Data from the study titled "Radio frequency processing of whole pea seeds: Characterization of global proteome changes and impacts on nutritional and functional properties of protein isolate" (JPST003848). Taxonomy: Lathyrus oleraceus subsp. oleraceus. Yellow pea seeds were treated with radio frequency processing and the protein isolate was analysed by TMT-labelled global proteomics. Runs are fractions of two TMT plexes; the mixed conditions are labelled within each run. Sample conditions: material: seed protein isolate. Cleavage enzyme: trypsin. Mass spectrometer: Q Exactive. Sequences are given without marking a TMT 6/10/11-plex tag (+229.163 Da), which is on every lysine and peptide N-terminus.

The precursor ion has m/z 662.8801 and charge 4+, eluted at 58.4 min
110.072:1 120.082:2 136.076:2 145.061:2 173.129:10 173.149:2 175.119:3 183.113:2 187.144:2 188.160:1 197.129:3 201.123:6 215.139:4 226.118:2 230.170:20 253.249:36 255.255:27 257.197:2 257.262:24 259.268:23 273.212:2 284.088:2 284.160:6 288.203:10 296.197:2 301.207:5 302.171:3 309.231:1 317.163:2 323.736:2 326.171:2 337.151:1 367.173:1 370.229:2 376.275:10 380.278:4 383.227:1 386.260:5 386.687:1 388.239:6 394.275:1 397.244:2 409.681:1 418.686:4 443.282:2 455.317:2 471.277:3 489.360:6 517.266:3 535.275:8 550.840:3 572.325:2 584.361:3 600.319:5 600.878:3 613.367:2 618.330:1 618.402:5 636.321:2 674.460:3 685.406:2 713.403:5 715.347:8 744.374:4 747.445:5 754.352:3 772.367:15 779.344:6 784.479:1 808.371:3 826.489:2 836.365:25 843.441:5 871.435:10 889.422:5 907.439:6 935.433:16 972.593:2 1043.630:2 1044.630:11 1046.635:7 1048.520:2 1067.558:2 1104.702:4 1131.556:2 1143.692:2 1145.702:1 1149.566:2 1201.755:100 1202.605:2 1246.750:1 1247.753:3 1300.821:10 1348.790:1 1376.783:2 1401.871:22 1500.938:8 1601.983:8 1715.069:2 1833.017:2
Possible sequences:
1. ASM[Oxidation]ENGVLTVTVPKEEIK [fairly high, 90%]
Precursor mass error: -6.1 ppm | Matched intensity: 41% | Bonds covered: 14 of 17 | Precursor neutral mass: 2647.491 Da | Order not fixed by the main ion series: E4-V7
Marked peaks:
* 230.170 = tag ion
* 273.212 = a1+
* 284.160 = int. TVT-H2O
* 301.207 = b1+
* 302.171 = int. TVT
* 370.229 = b2-H2O+
* 376.275 = y1+
* 388.239 = b2+
* 397.244 = int. VTVP
* 471.277 = b3-CH4SO+
* 489.360 = y2+
* 517.266 = b3-H2O+
* 535.275 = b3+
* 584.361 = int. PKE
* 600.319 = b4-CH4SO+
* 618.402 = y3+
* 713.403 = int. PKEE
* 747.445 = y4+
* 826.489 = int. PKEEI
* 1104.702 = y5+
* 1131.556 = b9-NH3+
* 1201.755 = y6+
* 1300.821 = y7+
* 1401.871 = y8+
* 1500.938 = y9+
* 1601.983 = y10+
* 1715.069 = y11+